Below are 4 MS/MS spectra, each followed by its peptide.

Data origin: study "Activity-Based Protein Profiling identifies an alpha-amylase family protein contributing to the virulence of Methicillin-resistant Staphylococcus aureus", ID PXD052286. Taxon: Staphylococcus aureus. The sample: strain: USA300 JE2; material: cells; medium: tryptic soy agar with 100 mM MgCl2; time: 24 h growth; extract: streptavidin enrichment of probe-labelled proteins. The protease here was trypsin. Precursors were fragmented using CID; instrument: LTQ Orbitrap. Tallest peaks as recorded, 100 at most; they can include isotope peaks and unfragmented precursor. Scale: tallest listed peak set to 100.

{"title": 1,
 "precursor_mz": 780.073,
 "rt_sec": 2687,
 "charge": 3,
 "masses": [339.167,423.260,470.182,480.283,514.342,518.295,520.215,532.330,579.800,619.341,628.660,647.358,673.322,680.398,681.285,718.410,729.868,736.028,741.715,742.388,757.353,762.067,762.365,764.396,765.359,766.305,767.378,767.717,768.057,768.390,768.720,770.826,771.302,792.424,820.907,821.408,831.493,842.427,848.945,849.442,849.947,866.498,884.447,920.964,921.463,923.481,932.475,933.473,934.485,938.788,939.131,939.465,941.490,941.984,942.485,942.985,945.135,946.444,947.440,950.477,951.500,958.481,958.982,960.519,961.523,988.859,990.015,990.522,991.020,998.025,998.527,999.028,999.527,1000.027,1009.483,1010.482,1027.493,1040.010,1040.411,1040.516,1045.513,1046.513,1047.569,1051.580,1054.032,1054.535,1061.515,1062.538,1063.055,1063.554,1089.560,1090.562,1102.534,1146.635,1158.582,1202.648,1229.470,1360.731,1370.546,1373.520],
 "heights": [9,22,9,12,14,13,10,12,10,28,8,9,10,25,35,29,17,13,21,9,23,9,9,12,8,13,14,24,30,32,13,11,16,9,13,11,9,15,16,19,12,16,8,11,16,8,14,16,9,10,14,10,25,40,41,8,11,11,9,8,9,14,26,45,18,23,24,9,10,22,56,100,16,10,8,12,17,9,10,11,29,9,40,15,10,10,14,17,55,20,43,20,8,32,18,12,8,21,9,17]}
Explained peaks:
| m/z | ion |
|---|---|
| 423.260 | y3 |
| 480.283 | y4 |
| 680.398 | y6 |
| 866.498 | y8 |
| 1051.580 | y10 |
| 647.358 | y12²⁺ |
| 946.444 | b9 |
| 1045.513 | b10 |
| 1158.582 | b11 |
| 1027.493 | b10-H2O |
| 947.440 | b9+i |
| 1046.513 | b10+i |
Match: LSTTDEGELVIEGQSVSLGYLK, very likely, 90%

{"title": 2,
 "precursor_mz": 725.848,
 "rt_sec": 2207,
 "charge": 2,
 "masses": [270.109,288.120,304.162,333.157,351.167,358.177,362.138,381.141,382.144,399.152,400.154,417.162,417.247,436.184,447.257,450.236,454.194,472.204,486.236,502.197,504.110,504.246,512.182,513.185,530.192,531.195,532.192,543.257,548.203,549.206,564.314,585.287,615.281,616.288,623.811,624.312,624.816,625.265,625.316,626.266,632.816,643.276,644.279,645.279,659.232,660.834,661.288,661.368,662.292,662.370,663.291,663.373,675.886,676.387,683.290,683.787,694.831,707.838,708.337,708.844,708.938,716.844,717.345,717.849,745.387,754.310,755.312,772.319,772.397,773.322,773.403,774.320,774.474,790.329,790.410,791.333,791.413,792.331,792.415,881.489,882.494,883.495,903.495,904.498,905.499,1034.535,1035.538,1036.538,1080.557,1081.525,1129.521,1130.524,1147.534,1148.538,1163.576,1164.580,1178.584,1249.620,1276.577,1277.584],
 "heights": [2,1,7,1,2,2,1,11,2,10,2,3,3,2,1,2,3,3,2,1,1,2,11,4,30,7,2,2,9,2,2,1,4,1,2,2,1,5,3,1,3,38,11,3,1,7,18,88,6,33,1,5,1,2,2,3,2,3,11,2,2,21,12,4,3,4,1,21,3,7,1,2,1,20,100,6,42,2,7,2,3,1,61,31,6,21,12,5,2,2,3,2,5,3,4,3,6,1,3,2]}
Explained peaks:
| m/z | ion |
|---|---|
| 304.162 | y2 |
| 417.247 | y3 |
| 564.314 | y4 |
| 661.368 | y5 |
| 790.410 | y6 |
| 903.495 | y7 |
| 1034.535 | y8 |
| 1163.576 | y9 |
| 632.816 | y10²⁺ |
| 288.120 | b3 |
| 417.162 | b4 |
| 548.203 | b5 |
| 661.288 | b6 |
| 790.329 | b7 |
| 1147.534 | b10 |
| 1276.577 | b11 |
| 772.397 | y6-H2O |
| 623.811 | y10-H2O²⁺ |
| 270.109 | b3-H2O |
| 399.152 | b4-H2O |
| 530.192 | b5-H2O |
| 643.276 | b6-H2O |
| 772.319 | b7-H2O |
| 1129.521 | b10-H2O |
| 716.844 | parent-H2O²⁺ |
| 362.138 | int. TEM |
| 400.154 | b4-H2O+i |
| 531.195 | b5-H2O+i |
| 549.206 | b5+i |
| 624.312 | y10-H2O²⁺+i |
| 624.816 | y10-H2O²⁺+2i |
| 644.279 | b6-H2O+i |
| 645.279 | b6-H2O+2i |
| 662.292 | b6+i |
| 662.370 | y5+i |
| 663.291 | b6+2i |
| 663.373 | y5+2i |
| 717.345 | parent-H2O²⁺+i |
| 717.849 | parent-H2O²⁺+2i |
| 773.322 | b7-H2O+i |
| 773.403 | y6-H2O+i |
| 774.320 | b7-H2O+2i |
| 791.333 | b7+i |
| 791.413 | y6+i |
| 792.331 | b7+2i |
| 792.415 | y6+2i |
| 904.498 | y7+i |
| 905.499 | y7+2i |
| 1035.538 | y8+i |
| 1036.538 | y8+2i |
| 1130.524 | b10-H2O+i |
| 1148.538 | b10+i |
| 1164.580 | y9+i |
| 1277.584 | b11+i |
Match: EGTEMIEPFIER, near certain, 99%

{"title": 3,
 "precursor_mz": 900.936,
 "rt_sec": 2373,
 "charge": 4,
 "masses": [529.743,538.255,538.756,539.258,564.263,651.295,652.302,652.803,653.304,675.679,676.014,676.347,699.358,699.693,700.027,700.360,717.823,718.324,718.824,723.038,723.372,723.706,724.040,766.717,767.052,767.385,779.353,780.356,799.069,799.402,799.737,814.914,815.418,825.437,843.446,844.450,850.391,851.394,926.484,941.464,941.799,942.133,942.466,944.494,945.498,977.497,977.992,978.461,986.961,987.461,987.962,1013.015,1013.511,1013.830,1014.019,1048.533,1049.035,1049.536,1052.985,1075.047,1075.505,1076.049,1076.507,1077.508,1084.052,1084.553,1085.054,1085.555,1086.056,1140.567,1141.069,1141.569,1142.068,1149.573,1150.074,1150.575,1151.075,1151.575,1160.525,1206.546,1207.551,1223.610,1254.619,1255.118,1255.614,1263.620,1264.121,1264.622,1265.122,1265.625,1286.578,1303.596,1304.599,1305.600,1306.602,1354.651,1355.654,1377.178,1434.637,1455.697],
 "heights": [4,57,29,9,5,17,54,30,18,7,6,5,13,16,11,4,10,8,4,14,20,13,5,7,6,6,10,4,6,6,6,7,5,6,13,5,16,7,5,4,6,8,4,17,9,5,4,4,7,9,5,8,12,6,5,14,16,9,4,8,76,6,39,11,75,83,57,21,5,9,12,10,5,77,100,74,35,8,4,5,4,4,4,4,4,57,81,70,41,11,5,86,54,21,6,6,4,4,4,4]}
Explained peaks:
| m/z | ion |
|---|---|
| 564.263 | y5 |
| 651.295 | y6 |
| 779.353 | y7 |
| 850.391 | y8 |
| 1075.505 | y10 |
| 538.255 | y10²⁺ |
| 1206.546 | y11 |
| 1303.596 | y12 |
| 652.302 | y12²⁺ |
| 1434.637 | y13 |
| 717.823 | y13²⁺ |
| 986.961 | y19²⁺ |
| 843.446 | b7 |
| 944.494 | b8 |
| 814.914 | b14²⁺ |
| 977.497 | b17²⁺ |
| 1013.015 | b18²⁺ |
| 1048.533 | b19²⁺ |
| 1084.052 | b20²⁺ |
| 1149.573 | b21²⁺ |
| 1263.620 | b23²⁺ |
| 529.743 | y10-NH3²⁺ |
| 1286.578 | y12-NH3 |
| 825.437 | b7-H2O |
| 926.484 | b8-H2O |
| 1075.047 | b20-H2O²⁺ |
| 1140.567 | b21-H2O²⁺ |
| 1254.619 | b23-H2O²⁺ |
| 653.304 | int. PMPQAQ |
| 538.756 | y10²⁺+i |
| 539.258 | y10²⁺+2i |
| 652.803 | y12²⁺+i |
| 718.324 | y13²⁺+i |
| 718.824 | y13²⁺+2i |
| 780.356 | y7+i |
| 815.418 | b14²⁺+i |
| 844.450 | b7+i |
| 851.394 | y8+i |
| 945.498 | b8+i |
| 977.992 | b17²⁺+i |
| 987.461 | y19²⁺+i |
| 987.962 | y19²⁺+2i |
| 1013.511 | b18²⁺+i |
| 1014.019 | b18²⁺+2i |
| 1049.035 | b19²⁺+i |
| 1049.536 | b19²⁺+2i |
| 1076.507 | y10+i |
| 1077.508 | y10+2i |
| 1084.553 | b20²⁺+i |
| 1085.054 | b20²⁺+2i |
| 1085.555 | b20²⁺+3i |
| 1141.069 | b21-H2O²⁺+i |
| 1141.569 | b21-H2O²⁺+2i |
| 1142.068 | b21-H2O²⁺+3i |
| 1150.074 | b21²⁺+i |
| 1150.575 | b21²⁺+2i |
| 1151.075 | b21²⁺+3i |
| 1207.551 | y11+i |
| 1255.118 | b23-H2O²⁺+i |
| 1255.614 | b23-H2O²⁺+2i |
| 1264.121 | b23²⁺+i |
| 1264.622 | b23²⁺+2i |
| 1265.122 | b23²⁺+3i |
| 1304.599 | y12+i |
| 1305.600 | y12+2i |
| 1306.602 | y12+3i |
Match: EKETEIITPQISQMPVEAAAMPMPQAQSTDSNK, near certain, 98%

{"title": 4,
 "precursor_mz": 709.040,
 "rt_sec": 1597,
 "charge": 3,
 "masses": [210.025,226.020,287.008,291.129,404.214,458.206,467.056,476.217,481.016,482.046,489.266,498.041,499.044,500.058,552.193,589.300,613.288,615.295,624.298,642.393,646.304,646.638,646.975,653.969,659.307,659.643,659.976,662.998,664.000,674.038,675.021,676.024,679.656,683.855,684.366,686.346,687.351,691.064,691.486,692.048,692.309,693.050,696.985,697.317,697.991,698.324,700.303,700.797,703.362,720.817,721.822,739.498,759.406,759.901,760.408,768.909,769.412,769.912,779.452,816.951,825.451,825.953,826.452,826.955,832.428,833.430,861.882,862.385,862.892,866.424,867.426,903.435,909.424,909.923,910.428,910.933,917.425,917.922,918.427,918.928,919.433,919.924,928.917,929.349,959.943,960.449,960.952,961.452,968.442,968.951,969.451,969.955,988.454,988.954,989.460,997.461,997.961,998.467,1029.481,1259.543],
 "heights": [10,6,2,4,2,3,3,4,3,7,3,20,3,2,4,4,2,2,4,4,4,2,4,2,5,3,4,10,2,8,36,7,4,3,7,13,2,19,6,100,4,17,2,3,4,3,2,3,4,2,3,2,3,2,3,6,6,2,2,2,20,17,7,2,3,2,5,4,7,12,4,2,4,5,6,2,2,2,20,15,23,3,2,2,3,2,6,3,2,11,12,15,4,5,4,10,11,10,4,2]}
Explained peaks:
| m/z | ion |
|---|---|
| 642.393 | y6 |
| 779.452 | y7 |
| 683.855 | y13²⁺ |
| 768.909 | y15²⁺ |
| 825.451 | y16²⁺ |
| 476.217 | b5 |
| 589.300 | b6 |
| 759.406 | b8 |
| 458.206 | b5-H2O |
| 703.362 | parent-NH3³⁺ |
| 769.412 | y15²⁺+i |
| 769.912 | y15²⁺+2i |
| 825.953 | y16²⁺+i |
| 826.452 | y16²⁺+2i |
| 826.955 | y16²⁺+3i |
Match: AAM[Oxidation]SVLIGTNTAEAHPVIASR, very likely, 90%